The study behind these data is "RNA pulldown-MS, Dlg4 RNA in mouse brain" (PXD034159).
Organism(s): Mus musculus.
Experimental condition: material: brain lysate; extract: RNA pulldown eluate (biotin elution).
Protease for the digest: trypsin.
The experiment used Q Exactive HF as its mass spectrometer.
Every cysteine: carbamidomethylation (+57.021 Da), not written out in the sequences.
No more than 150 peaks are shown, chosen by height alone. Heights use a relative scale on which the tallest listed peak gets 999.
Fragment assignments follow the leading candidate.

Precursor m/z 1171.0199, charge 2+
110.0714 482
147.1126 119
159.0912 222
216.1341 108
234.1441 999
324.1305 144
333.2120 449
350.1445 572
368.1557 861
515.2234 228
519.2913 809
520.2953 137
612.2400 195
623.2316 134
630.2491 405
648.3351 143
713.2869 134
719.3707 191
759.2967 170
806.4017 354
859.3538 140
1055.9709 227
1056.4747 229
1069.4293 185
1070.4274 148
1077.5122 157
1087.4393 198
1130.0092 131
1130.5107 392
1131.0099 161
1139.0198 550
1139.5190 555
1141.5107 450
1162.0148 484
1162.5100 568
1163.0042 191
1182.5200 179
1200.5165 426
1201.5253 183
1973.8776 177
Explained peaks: 147.1126 [y_1] | 234.1441 [y_2] | 333.2120 [y_3] | 519.2913 [y_4] | 648.3351 [y_5] | 719.3707 [y_6] | 806.4017 [y_7] | 1141.5107 [y_10] | 1973.8776 [y_17] | 1055.9709 [y_18²⁺] | 368.1557 [b_3] | 515.2234 [b_4] | 630.2491 [b_5] | 859.3538 [b_7] | 1087.4393 [b_9] | 1200.5165 [b_10] | 216.1341 [y_2-H2O] | 1077.5122 [y_10-CH4SO] | 350.1445 [b_3-H2O] | 612.2400 [b_5-H2O] | 713.2869 [b_6-H2O] | 1069.4293 [b_9-H2O] | 1182.5200 [b_10-H2O] | 1139.0198 [p-CH4SO²⁺] | 1162.0148 [p-H2O²⁺] | 110.0714 [H immonium] | 159.0912 [W immonium] | 520.2953 [y_4 isotope] | 1056.4747 [y_18²⁺ isotope] | 1070.4274 [b_9-H2O isotope] | 1139.5190 [p-CH4SO²⁺ isotope] | 1162.5100 [p-H2O²⁺ isotope] | 1163.0042 [p-H2O²⁺ 2nd isotope] | 1201.5253 [b_10 isotope]
Candidates, best first:
1. ETHFDTQNNISTM[Oxidation]SAEWVSK: high, 99%
Elemental formula: C99H149N27O37S | Theoretical neutral mass: 2340.0328 Da | Explained intensity: 91% | Backbone bonds with an ion: 14 of 19 | Protein match: ATP-dependent DNA/RNA helicase DHX36 (Dhx36, Q8VHK9) | Protein's organism: Mus musculus | Measured neutral mass: 2340.025 Da | Residues the ladder does not order: E1-T2, T6-Q7, S11-M13